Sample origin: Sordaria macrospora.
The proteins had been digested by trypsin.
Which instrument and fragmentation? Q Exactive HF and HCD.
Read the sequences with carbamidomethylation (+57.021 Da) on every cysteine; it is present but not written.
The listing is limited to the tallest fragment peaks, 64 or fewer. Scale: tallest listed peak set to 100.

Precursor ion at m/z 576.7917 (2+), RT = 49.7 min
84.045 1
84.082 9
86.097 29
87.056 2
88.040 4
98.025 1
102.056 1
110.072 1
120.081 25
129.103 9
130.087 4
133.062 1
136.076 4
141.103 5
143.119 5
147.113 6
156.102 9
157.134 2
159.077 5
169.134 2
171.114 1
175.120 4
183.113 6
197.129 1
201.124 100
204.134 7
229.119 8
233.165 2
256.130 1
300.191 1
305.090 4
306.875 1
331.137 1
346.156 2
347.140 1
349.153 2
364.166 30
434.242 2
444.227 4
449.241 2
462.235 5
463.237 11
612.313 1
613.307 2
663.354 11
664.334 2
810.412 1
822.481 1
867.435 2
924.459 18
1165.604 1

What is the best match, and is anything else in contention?
DIGGFSLVCGK (confidence 99%)

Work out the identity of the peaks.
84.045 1 unknown
84.082 9 K-NH3 immonium
86.097 29 L/I immonium
87.056 2 unknown
88.040 4 a1
98.025 1 unknown
102.056 1 unknown
110.072 1 unknown
120.081 25 F immonium
129.103 9 y1-H2O
130.087 4 y1-NH3
133.062 1 unknown
136.076 4 unknown
141.103 5 unknown
143.119 5 int(IG-CO)
147.113 6 y1
156.102 9 unknown
157.134 2 unknown
159.077 5 unknown
169.134 2 unknown
171.114 1 int(IG)
175.120 4 unknown
183.113 6 unknown
197.129 1 unknown
201.124 100 a2
204.134 7 y2
229.119 8 b2
233.165 2 unknown
256.130 1 unknown
300.191 1 int(SLV)
305.090 4 unknown
306.875 1 unknown
331.137 1 unknown
346.156 2 y3-H2O
347.140 1 y3-NH3
349.153 2 int(GGFS)
364.166 30 y3
434.242 2 unknown
444.227 4 unknown
449.241 2 unknown
462.235 5 unknown
463.237 11 y4
612.313 1 unknown
613.307 2 unknown
663.354 11 y6
664.334 2 unknown
810.412 1 y7
822.481 1 unknown
867.435 2 y8
924.459 18 y9
1165.604 1 unknown

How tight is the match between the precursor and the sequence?
The theoretical value, m/z 576.7895, yields a relative error of +3.8 ppm.